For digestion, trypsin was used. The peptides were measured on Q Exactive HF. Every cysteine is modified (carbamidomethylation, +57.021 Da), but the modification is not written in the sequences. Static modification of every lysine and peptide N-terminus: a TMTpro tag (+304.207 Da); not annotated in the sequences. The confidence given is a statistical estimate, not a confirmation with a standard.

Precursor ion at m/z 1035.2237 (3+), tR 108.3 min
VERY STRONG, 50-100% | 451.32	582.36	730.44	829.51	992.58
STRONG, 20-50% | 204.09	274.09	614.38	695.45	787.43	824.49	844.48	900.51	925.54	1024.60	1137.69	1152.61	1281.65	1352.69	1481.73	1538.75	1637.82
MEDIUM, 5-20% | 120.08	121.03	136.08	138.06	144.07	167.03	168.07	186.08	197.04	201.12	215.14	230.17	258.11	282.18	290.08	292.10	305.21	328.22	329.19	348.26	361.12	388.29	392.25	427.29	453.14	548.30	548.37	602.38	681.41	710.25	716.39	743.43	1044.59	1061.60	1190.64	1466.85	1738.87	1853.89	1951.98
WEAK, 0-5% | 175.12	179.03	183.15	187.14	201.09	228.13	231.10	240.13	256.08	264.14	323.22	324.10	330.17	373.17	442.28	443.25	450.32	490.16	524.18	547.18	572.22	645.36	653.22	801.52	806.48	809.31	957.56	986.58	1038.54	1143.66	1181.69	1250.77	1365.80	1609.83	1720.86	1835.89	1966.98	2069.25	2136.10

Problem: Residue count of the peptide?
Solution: The peptide has 22 residues.

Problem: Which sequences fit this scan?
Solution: SPLQVYCEAEGVTDILVTELMK, 99%

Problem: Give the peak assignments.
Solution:
136.08  imm(Y)
201.09  EA internal
201.12  VT internal
228.13  QV internal
231.10  TE internal
258.11  AEG internal
290.08  CE internal
305.21  intact tag
324.10  YC internal
330.17  TDI internal
361.12  CEA internal
373.17  GVTD internal
392.25  b1
427.29  ILVT internal
451.32  y1
453.14  YCE internal
490.16  CEAE internal
524.18  YCEA internal
582.36  y2
602.38  b3
695.45  y3
730.44  b4
801.52  a5
806.48  y4-H2O
824.49  y4
829.51  b5
925.54  y5
992.58  b6
1024.60  y6
1137.69  y7
1152.61  b7
1250.77  y8
1281.65  b8
1352.69  b9
1365.80  y9
1466.85  y10
1481.73  b10
1538.75  b11
1609.83  a12
1637.82  b12
1720.86  b13-H2O
1738.87  b13
1835.89  b14-H2O
1853.89  b14
1966.98  b15

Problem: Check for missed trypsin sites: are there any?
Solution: No missed cleavages.

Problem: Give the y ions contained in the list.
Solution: y1, y2, y3, y4, y5, y6, y7, y8, y9 and y10.